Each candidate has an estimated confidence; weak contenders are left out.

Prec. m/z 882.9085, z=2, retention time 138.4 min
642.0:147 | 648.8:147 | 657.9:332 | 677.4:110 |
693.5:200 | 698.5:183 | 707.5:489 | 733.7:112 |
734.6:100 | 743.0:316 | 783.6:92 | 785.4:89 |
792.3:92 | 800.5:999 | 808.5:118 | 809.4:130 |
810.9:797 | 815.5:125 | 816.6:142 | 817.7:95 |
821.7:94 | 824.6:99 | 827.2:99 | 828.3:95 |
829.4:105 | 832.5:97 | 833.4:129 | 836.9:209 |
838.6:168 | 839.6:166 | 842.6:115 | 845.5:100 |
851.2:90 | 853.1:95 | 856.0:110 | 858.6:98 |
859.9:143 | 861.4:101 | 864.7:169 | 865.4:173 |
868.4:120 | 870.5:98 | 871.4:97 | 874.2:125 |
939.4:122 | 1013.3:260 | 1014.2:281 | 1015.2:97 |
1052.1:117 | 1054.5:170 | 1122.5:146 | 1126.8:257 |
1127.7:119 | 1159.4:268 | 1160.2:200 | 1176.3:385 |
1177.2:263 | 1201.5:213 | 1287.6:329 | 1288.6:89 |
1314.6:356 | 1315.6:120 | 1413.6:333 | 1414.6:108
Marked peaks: 657.9 = b13^2+, 707.5 = b14^2+, 743.0 = b15^2+, 800.5 = b16^2+, 868.4 = b9, 874.2 = p-H2O^2+, 939.4 = b10, 1054.5 = b11, 1201.5 = b12, 1287.6 = y12, 1288.6 = y12 M+1, 1314.6 = b13, 1315.6 = b13 M+1, 1413.6 = b14, 1414.6 = b14 M+1
Shortlist:
1. MGSMAPGHVADFLVADF - 99%
PTMs: none | Chemical formula: C79H117N19O23S2 | Intensity explained: 35% | Backbone bonds with an ion: 9 of 16 | Protein: Ketohexokinase (KHK, P50053) | Location: 60-76 | Taxon: Homo sapiens | Residues whose order the peaks leave open: M1-A5, P6-V9

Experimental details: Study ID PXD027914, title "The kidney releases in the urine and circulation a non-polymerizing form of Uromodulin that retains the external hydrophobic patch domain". The biological source of the sample is Homo sapiens. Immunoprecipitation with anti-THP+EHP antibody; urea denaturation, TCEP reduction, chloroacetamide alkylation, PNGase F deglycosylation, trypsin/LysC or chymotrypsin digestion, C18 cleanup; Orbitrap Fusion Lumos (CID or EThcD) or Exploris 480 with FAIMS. The sample: method: Orbitrap Fusion Lumos, chymotrypsin digest, CID. The proteins underwent chymotrypsin digestion. Frag. method: CID. Fragments were measured at unit resolution, so match them within 0.5 m/z.